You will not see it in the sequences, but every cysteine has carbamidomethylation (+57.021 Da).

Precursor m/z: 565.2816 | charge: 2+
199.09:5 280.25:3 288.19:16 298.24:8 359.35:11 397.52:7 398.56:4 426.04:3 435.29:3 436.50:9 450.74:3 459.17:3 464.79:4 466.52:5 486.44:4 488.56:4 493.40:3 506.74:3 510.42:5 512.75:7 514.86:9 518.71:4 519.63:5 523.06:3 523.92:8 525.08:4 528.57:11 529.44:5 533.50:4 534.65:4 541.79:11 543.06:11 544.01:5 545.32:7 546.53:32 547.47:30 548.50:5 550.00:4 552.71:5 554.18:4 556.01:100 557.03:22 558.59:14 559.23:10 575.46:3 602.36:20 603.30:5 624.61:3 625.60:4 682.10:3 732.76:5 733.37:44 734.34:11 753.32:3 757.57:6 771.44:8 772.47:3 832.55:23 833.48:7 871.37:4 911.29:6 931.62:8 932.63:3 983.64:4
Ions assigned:
359.35 y3 +PDK
545.32 y5 +GE
602.36 y6 +G
733.37 y7 +M
832.55 y8 +V
931.62 y9 +V
514.86 y10^2+ +P
298.24 b3 +TPV
771.44 b8
983.64 b10 +PD
280.25 b3-H2O
510.42 b5-H2O
556.01 precursor-H2O^2+
603.30 y6 M+1
734.34 y7 M+1
772.47 b8 M+1
833.48 y8 M+1
932.63 y9 M+1
Candidate: TPVVMGGEPDK (prob. 99%)
Modifications: none
Calculated mass: 1128.5485 Da
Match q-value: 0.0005
Measured neutral mass: 1128.549 Da

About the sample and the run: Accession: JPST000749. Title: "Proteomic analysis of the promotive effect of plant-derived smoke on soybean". Sample details: organism: Glycine max (soybean). Enzyme used for proteolysis: trypsin. For these measurements the instrument was LTQ Orbitrap. The fragment scans are low resolution (about ±0.5 m/z).